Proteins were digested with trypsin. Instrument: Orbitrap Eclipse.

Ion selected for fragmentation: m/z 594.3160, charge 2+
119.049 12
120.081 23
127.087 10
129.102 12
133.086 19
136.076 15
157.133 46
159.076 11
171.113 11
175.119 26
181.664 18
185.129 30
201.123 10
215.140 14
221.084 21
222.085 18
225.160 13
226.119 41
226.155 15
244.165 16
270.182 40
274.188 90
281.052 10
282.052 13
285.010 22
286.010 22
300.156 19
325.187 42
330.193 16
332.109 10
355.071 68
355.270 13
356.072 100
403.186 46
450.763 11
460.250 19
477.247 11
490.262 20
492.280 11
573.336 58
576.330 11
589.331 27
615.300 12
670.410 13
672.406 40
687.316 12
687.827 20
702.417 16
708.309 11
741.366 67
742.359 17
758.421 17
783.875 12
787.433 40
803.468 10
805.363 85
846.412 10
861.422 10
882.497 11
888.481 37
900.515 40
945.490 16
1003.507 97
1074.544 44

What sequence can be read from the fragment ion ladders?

The neutral mass of the precursor (m/z 594.3160, 2+) is 1186.617 Da.

y series read C-terminus first; origin at water plus a proton (19.018):
y1 175.119: +156.101 = R
y2 274.188: +99.069 = V
y ion 460.250: +186.062 = a gap consistent with W, or A + D, or E + G
y ion 573.336: +113.086 = L/I
y ion 672.406: +99.070 = V
y ion 787.433: +115.027 = D
y ion 888.481: +101.048 = T
y ion 1003.507: +115.026 = D
y ion 1074.544: +71.037 = A
Spacing between the final y ion and MH+: 113.08 = L/I

b ladder, read from the N-terminal end, beginning with a proton (1.007):
b2 185.129: +184.122 = a gap consistent with A + L/I
b3 300.156: +115.027 = D
b ion 615.300: +315.144 = a gap, not read here

So far the sequence reads LADTDVL(186.062 Da)VR, with masses in place of the unread parts. Each L may be isoleucine.

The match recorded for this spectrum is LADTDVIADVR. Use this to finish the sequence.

AD weighs 186.064, for the gap of 186.062.
Calculated mass 1186.619 Da; observed 1186.617 Da.

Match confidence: 99%
Ion assignments: {"a2": 157.133, "y1": 175.119, "b2": 185.129, "y2": 274.188, "b3": 300.156, "internal DTD": 332.109, "y4": 460.250, "y5": 573.336, "b6": 615.300, "y6": 672.406, "y7": 787.433, "y8": 888.481, "y9": 1003.507, "y10": 1074.544}